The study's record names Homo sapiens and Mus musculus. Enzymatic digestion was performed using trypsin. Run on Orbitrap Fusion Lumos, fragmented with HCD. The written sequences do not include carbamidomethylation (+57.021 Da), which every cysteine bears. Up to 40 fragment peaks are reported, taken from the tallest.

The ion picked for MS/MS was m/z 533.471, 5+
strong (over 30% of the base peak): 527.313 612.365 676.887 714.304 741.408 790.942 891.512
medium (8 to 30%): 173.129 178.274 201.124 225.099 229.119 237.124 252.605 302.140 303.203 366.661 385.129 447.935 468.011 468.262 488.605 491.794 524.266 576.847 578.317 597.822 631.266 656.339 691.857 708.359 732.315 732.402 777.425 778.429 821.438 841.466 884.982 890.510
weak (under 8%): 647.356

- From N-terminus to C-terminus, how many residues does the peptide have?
  It contains 24 residues.

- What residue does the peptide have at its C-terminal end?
  The residue is lysine (K).

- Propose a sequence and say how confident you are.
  {"SHCFVTYSTVEEAVATRTALHGVK": 0.99}

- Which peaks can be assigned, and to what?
  303.203: y3, 491.794: y9(2+), 527.313: y10(2+), 576.847: y11(2+), 612.365: y12(2+), 676.887: y13(2+), 741.408: y14(2+), 790.942: y15(2+), 841.466: y16(2+), 884.982: y17(2+), 225.099: b2, 385.129: b3, 631.266: b5, 732.315: b6, 366.661: b6(2+), 732.402: y14-H2O(2+), 714.304: b6-H2O, 173.129: internal-VT-CO, 201.124: internal-VT, 229.119: internal-VE

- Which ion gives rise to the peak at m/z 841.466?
  The peak at m/z 841.466 is y16(2+): the last 16 residues (TVEEAVATRTALHGVK), charge 2+.

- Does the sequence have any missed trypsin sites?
  1 missed, following R17.

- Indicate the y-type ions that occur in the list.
  y3, y9, y10, y11, y12, y13, y14, y15, y16 and y17.

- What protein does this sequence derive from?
  Apoptotic chromatin condensation inducer in the nucleus (ACIN1, Q9UKV3, Homo sapiens), residues 1050 to 1073 (shared; other genes: 1).